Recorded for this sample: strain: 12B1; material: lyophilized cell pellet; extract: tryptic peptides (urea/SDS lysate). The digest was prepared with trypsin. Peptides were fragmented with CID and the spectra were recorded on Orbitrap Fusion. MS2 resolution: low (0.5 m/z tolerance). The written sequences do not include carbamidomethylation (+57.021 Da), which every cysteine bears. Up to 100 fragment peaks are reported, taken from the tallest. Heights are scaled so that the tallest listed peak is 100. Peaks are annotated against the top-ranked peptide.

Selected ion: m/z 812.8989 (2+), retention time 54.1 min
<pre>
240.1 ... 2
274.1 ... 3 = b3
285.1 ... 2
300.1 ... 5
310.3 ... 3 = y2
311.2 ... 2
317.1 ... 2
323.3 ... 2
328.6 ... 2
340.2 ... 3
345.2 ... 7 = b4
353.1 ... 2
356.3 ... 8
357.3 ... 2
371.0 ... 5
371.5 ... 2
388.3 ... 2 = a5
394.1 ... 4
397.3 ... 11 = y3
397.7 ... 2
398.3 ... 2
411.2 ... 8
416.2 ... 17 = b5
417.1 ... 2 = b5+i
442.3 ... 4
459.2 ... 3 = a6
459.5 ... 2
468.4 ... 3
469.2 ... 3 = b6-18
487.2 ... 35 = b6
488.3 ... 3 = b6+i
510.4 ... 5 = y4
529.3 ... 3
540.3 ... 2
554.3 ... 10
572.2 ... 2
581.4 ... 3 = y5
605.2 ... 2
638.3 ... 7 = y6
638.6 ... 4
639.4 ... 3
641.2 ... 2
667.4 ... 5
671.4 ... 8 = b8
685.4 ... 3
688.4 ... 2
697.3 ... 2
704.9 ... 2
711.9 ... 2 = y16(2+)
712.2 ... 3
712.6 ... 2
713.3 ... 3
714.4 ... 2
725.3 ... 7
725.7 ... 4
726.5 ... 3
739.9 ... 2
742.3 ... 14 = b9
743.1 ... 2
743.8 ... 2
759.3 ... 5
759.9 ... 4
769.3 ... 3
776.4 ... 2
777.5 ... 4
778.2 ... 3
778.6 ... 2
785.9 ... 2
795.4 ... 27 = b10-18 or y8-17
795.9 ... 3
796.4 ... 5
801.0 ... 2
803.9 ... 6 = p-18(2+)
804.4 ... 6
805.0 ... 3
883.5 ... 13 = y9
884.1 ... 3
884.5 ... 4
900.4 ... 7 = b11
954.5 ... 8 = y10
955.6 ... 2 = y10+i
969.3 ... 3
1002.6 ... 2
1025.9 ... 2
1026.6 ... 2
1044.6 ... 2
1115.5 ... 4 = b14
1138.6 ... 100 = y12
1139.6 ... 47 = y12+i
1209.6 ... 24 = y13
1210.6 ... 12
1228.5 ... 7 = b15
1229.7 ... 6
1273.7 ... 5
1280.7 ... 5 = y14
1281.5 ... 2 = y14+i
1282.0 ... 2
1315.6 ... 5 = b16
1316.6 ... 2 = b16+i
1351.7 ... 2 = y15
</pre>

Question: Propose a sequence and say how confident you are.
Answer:
* AMAAAAP(ox)AAASSGALSYK | 99%

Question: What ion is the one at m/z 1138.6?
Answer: Peak at m/z 1138.6, assigned y12: the last 12 residues (PAAASSGALSYK), charge 1+.

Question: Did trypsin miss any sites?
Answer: No missed cleavages.

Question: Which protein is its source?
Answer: ATP-grasp domain-containing protein (AB1Y20_020128, A0AB34JWF2), residues 647 to 664.

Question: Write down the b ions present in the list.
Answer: b3, b4, b5, b6, b8, b9, b11, b14, b15 and b16.